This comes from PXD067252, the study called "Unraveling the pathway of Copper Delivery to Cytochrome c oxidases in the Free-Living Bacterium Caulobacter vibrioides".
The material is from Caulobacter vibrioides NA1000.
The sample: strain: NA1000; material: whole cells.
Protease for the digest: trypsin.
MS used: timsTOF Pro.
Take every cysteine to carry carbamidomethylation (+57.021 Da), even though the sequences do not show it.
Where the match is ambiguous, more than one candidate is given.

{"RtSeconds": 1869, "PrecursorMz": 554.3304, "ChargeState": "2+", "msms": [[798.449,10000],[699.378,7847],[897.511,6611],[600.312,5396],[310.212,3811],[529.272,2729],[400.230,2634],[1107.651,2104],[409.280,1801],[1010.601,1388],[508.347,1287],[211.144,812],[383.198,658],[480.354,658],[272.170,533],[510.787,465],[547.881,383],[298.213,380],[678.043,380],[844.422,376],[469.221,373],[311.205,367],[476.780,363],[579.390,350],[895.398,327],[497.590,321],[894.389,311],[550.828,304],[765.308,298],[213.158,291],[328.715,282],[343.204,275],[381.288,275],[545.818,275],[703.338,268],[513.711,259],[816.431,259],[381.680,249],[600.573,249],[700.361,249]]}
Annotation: y3 +PAR 343.204; y4 +G 400.230; y5 +E 529.272; y6 +A 600.312; y7 +V 699.378; y8 +V 798.449; y9 +V 897.511; y10 +L 1010.601; b2 +PL 211.144; b3 +V 310.212; b4 +V 409.280; b5 +V 508.347; b6 +A 579.390; y4-NH3 383.198; a4 381.288; a5 480.354; precursor-NH3++ 545.818; precursor 1107.651; internal LV 213.158; internal VVV 298.213
Best candidate: PLVVVAEGPAR, probability 99%
Elemental formula: C50H86N14O14
Calculated mass: 1106.6448 Da
Protein match: PiuB-related membrane protein (CCNA_03616, A0A0H3CDU1)
Organism: Caulobacter vibrioides
Measured neutral mass: 1106.646 Da